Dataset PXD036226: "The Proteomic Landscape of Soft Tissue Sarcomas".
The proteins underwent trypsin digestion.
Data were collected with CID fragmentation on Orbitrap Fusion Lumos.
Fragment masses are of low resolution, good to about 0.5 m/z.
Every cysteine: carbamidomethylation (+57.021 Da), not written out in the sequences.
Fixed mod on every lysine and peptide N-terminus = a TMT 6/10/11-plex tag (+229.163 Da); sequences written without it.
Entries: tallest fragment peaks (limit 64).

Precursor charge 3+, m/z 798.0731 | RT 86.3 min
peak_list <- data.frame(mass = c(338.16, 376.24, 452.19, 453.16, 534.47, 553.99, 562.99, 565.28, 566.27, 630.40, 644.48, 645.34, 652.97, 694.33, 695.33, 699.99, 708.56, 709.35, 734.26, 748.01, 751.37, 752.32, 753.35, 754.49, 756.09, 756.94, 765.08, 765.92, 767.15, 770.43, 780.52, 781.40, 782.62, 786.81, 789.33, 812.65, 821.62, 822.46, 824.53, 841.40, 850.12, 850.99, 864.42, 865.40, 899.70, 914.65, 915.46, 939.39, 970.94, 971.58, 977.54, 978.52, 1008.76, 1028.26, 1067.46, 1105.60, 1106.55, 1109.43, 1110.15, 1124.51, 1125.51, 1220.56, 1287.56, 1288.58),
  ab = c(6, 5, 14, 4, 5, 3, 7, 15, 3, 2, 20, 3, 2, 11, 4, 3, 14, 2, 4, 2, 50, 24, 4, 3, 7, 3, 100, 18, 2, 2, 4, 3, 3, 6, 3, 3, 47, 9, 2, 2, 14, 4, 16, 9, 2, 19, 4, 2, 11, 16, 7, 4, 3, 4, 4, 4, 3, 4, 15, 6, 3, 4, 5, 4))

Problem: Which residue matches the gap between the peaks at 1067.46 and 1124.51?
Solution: A gap of 57.05 fits glycine (G), residue mass 57.02.

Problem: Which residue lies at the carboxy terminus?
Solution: Arginine, R.

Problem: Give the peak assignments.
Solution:
y2 +YR: 338.16
y3 +N: 452.19
y4 +I: 565.28
y5 +E: 694.33
y6 +G: 751.37
y7 +L: 864.42
y8 +L: 977.54
y9 +Q: 1105.60
b5: 824.53
b7 +NE: 1067.46
b8 +G: 1124.51
b9 +Y: 1287.56
b9(2+): 644.48
b10(2+) +Q: 708.56
b11(2+) +L: 765.08
b12(2+) +L: 821.62
b13(2+) +G: 850.12
b14(2+) +E: 914.65
b15(2+) +I: 970.94
y3 13C: 453.16
y4 13C: 566.27
y5 13C: 695.33
y6 13C: 752.32
y7 13C: 865.40
y8 13C: 978.52
b8 13C: 1125.51
b9 13C: 1288.58

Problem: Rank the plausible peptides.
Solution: AVYTCNEGYQLLGEINYR
Match confidence: 0.99

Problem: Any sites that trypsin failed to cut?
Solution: No site was missed.

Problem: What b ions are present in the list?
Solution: b5, b7, b8, b9, b10, b11, b12, b13, b14 and b15.